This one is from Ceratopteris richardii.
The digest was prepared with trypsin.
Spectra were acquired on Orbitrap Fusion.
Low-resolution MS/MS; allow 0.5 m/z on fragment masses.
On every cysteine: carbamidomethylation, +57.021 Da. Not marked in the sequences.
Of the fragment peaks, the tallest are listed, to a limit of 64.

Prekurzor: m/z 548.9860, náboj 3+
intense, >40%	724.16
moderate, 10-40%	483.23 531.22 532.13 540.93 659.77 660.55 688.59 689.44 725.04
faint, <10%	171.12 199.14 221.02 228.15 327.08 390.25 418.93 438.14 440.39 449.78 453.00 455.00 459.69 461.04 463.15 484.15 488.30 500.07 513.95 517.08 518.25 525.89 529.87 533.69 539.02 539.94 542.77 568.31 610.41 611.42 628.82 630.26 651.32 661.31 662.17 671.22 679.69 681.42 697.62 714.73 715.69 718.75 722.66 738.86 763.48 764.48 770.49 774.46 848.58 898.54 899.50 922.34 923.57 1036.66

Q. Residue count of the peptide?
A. 16 residues in total.

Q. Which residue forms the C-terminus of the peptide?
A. Lysine, symbol K.

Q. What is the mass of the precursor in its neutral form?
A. 1643.936 Da, obtained as 3 × (m/z − 1.00728).

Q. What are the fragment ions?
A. y5 at 610.41, y12 2+ at 659.77, y13 2+ at 688.59, y13 3+ at 459.69, y14 2+ at 724.16, y14 3+ at 483.23, b2 at 199.14, b4 at 327.08, b11 2+ at 518.25, b14 2+ at 681.42, a2 at 171.12

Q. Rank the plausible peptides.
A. VVAGPGDKPTIVVQHK - very high, 99%

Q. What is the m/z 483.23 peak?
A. mz=483.23; ion=y14 3+; description=the last 14 residues (AGPGDKPTIVVQHK), charge 3+

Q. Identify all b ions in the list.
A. b2, b4, b11 and b14.

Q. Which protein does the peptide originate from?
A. Heat shock protein 70 (KP509_38G034500, A0A8T2Q3X0), residues 95 to 110.